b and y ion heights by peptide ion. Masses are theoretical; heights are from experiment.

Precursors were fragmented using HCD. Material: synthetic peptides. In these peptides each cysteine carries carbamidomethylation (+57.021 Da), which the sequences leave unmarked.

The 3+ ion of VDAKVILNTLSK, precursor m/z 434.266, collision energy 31
- 147.1128 29 y1
- 215.1026 31 b2
- 234.1448 89 y2
- 347.2289 33 y3
- 414.2347 70 b4
- 448.2766 43 y4
- 508.3291 24 y9++
- 513.3031 38 b5
- 543.8477 14 y10++
- 562.3195 77 y5
- 601.3611 26 y11++
- 626.3872 44 b6
- 675.4036 75 y6
- 739.4713 7 b7
- 788.4876 100 y7
- 887.5560 84 y8
- 1015.6510 3 y9

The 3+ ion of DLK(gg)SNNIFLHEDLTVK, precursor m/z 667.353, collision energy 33
- 147.1128 49 y1
- 229.1183 19 b2
- 246.1812 16 y2
- 347.2289 8 y3
- 421.2243 31 y7++
- 460.3130 20 y4
- 471.2562 65 b3
- 551.3006 20 y9++
- 575.3399 15 y5
- 664.8641 14 y11++
- 672.3311 12 b5
- 704.3825 37 y6
- 713.3597 14 b11++
- 721.8856 17 y12++
- 765.4016 100 y13++
- 786.3741 9 b6
- 841.4414 76 y7
- 886.4705 46 y14++
- 954.5255 55 y8
- 1101.5939 78 y9
- 1214.6780 11 y10

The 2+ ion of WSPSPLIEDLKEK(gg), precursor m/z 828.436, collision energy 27
- 261.1557 7 y1
- 274.1186 13 b2
- 390.1983 7 y2
- 458.2034 9 b4
- 518.2933 10 y3
- 599.8375 46 y9++
- 631.3774 11 y4
- 643.3535 5 y10++
- 691.8799 100 y11++
- 735.3959 13 y12++
- 746.4043 11 y5
- 781.4243 5 b7
- 875.4469 30 y6
- 988.5309 17 y7
- 1101.6150 6 y8
- 1198.6677 44 y9
- 1285.6998 8 y10
- 1382.7526 18 y11